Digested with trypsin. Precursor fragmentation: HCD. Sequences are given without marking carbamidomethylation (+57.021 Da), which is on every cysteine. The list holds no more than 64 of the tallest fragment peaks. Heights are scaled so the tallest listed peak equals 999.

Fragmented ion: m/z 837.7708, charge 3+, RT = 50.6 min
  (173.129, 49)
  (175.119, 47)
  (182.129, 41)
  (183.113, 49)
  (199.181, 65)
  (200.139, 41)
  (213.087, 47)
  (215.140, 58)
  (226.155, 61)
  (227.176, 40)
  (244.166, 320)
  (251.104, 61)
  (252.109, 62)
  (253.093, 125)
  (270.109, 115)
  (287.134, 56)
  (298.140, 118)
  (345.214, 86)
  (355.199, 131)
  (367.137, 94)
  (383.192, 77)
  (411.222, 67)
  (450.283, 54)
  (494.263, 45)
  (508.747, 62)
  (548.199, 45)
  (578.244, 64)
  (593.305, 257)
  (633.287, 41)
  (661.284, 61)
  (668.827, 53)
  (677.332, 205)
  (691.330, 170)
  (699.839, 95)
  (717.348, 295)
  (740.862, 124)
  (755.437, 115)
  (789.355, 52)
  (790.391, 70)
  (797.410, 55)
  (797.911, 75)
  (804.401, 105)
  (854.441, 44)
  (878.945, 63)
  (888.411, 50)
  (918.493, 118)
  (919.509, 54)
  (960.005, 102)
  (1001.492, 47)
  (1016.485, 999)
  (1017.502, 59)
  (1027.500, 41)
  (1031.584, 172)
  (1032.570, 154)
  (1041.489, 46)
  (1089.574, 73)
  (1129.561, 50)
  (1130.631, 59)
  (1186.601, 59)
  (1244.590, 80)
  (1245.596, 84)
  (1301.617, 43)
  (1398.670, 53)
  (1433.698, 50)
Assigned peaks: {"199.181": "a_2", "226.155": "y_2-H2O", "227.176": "b_2", "244.166": "y_2", "298.140": "int. PAE", "345.214": "y_3", "367.137": "int. NHD", "411.222": "int. PAEL", "593.305": "b_5", "691.330": "b_12²⁺", "740.862": "b_13²⁺", "755.437": "y_7", "797.410": "b_14²⁺", "797.911": "b_14²⁺ 13C", "804.401": "b_7", "854.441": "y_15²⁺", "878.945": "b_15²⁺", "918.493": "y_8", "960.005": "y_17²⁺", "1017.502": "y_18²⁺", "1027.500": "b_18²⁺", "1031.584": "y_9", "1129.561": "b_10", "1130.631": "y_10", "1244.590": "b_11", "1245.596": "b_11 13C"}
Sequences that fit:
* LLNHDPNPIDDHVIYPAELTPK (confidence 99%)
Precursor error: +4.0 ppm; Matched intensity: 41%; Residues whose order the peaks leave open: N3-H4, P6-N7, P8-D10, P16-E18, P21-K22